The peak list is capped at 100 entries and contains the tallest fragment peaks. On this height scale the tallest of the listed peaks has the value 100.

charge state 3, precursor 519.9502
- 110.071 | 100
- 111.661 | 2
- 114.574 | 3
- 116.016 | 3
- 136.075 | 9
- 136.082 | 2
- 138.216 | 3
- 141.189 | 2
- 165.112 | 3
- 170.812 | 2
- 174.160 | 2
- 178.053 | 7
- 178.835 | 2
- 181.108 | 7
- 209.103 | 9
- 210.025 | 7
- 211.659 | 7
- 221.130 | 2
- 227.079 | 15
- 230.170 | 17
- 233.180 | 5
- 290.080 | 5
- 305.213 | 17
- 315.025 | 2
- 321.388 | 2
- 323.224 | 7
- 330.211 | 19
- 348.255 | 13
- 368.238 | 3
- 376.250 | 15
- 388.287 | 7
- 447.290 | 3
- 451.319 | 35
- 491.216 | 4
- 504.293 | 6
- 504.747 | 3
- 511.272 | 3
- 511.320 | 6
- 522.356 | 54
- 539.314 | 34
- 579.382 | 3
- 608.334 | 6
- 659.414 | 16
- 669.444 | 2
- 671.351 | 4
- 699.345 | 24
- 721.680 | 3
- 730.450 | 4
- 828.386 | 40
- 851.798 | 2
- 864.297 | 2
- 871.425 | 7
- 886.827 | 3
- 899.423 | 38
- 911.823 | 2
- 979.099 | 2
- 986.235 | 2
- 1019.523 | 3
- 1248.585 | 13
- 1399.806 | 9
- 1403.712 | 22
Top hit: (+304.21)-AYC(+57.02)EAHAK(+304.21)
Conf.: very high
Competing matches: none close
Chemical formula: C56[13C]14H110N14[15N]4O19S
Calculated monoisotopic mass: 1556.8266 Da
Mass error: +1.4 ppm
Share of listed intensity explained: 70%
Bond coverage: 7 of 7
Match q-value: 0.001
Neutral mass: 1556.829 Da
Termini: one end was not made by the enzyme
Explained peaks: 110.071 = H immonium, 522.356 = y2, 828.386 = b4, 899.423 = b5, 451.319 = y1, 539.314 = b2, 699.345 = b3, 330.211 = y3^2, 305.213 = tag ion, 659.414 = y3, 376.250 = b1, 348.255 = a1, 209.103 = internal AH, 136.075 = Y immonium, 871.425 = a5, 181.108 = internal AH-CO, 511.320 = a2, 290.080 = internal C(+57.02)E, 671.351 = a3, 730.450 = y4, 1019.523 = y6

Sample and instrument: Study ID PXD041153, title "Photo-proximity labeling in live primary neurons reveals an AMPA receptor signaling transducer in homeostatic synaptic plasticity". The sample under study is from Rattus norvegicus. Sample conditions: material: primary neurons. enzyme=trypsin. Instrument = Orbitrap Exploris 480. Fragment m/z values are singly charged equivalents where a charge could be assigned, and as recorded otherwise.